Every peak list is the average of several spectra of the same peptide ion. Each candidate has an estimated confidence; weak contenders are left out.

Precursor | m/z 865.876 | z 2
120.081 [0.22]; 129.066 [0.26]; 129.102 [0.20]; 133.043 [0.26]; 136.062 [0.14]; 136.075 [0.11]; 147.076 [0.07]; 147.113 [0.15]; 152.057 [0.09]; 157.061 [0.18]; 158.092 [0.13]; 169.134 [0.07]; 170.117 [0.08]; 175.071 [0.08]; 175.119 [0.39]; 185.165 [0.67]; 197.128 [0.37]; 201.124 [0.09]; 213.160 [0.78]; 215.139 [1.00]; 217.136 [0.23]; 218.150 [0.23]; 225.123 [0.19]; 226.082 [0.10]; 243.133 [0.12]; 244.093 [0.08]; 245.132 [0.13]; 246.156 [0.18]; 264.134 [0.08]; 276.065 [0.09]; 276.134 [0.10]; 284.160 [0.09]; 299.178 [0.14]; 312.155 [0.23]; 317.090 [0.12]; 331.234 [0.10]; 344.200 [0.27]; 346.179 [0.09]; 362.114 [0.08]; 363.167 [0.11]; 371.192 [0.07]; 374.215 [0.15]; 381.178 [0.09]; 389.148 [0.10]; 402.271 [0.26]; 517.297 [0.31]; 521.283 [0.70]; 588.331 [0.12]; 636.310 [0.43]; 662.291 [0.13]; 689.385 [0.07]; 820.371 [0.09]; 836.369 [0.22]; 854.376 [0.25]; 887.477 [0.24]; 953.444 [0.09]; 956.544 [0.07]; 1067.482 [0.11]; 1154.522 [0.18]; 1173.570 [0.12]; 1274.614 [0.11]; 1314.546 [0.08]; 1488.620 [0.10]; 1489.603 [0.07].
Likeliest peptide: EISSC(+57.02)SNVW(+31.99)DFQAR
How sure: very high, 99%
Modifications: carbamidomethylation on C5 and dioxidation on W9 | Elemental formula: C72H107N21O27S | Matched intensity: 42% | Backbone bonds with an ion: 11 of 13 | Taxon: Escherichia coli
Peak annotations: y1 = 175.12, y2 = 246.16, y3 = 374.22, y4 = 521.28, y5 = 636.31, y6 = 854.38, y7 = 953.44, y8 = 1067.48, y9 = 1154.52, y10 = 1314.55, y12 = 1488.62, b2 = 243.13, y1-NH3 = 158.09, y6-H2O = 836.37, b2-H2O = 225.12, b3-H2O = 312.16, a2 = 215.14, internal C(+57.02)SN = 362.11, imm(F) = 120.08, imm(C(cam)) = 133.04, y12 isotope = 1489.60

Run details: Derived from Escherichia coli. Fragmentation was done with HCD.